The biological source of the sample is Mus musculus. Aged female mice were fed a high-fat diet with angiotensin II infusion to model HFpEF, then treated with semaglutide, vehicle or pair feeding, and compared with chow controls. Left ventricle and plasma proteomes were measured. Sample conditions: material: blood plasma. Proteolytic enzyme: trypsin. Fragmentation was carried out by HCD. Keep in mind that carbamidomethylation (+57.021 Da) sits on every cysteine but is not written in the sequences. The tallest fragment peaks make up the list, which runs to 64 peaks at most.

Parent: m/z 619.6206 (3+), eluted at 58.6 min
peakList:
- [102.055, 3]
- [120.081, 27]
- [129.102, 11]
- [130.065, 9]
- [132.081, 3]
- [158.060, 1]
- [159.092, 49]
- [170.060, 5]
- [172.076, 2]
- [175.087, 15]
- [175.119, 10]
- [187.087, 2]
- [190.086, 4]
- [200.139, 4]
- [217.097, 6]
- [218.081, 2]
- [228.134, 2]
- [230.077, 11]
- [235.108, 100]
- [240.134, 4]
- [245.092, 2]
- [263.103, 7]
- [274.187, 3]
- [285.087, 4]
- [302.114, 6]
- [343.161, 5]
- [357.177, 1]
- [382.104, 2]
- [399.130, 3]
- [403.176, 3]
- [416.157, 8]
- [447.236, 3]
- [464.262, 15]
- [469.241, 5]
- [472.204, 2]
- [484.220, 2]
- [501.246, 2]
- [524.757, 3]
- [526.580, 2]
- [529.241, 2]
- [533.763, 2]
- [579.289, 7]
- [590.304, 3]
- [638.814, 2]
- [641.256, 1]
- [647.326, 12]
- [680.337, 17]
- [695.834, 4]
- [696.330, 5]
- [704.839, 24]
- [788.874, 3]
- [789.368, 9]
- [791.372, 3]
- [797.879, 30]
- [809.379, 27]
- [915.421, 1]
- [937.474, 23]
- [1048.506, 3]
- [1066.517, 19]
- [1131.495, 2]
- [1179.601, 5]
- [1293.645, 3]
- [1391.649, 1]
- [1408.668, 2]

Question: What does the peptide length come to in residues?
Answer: Number of residues: 14.

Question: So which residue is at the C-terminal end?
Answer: Arginine, written R.

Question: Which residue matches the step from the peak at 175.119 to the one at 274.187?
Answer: Subtraction gives 99.068, which matches the residue mass of valine (V) (99.068).

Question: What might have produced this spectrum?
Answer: DFWDNLEKETDW[+3.9949]VR
Match confidence: 0.90

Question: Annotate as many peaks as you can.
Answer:
235.108 a2
159.092 immonium W
797.879 y12²⁺
809.379 y6
120.081 immonium F
704.839 y11²⁺
937.474 y7
1066.517 y8
680.337 y5
464.262 y3
647.326 y10²⁺
230.077 DN internal
175.119 y1
789.368 y12-NH3²⁺
416.157 WDN internal
579.289 y4
263.103 b2
302.114 WD internal
696.330 y11-NH3²⁺
469.241 y7²⁺
1179.601 y9
343.161 DNL internal
200.139 NL-CO internal
695.834 y11-H2O²⁺
1048.506 y8-H2O
447.236 y3-NH3
274.187 y2
590.304 y9²⁺
788.874 y12-H2O²⁺
1293.645 y10
102.055 immonium E
791.372 y6-H2O
524.757 y8-H2O²⁺
228.134 NL internal
245.092 b2-H2O
638.814 y10-NH3²⁺
1408.668 y11
533.763 y8²⁺
529.241 WDNL internal
472.204 DNLE internal
1391.649 y11-NH3
357.177 NLE internal

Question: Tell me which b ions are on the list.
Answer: b2.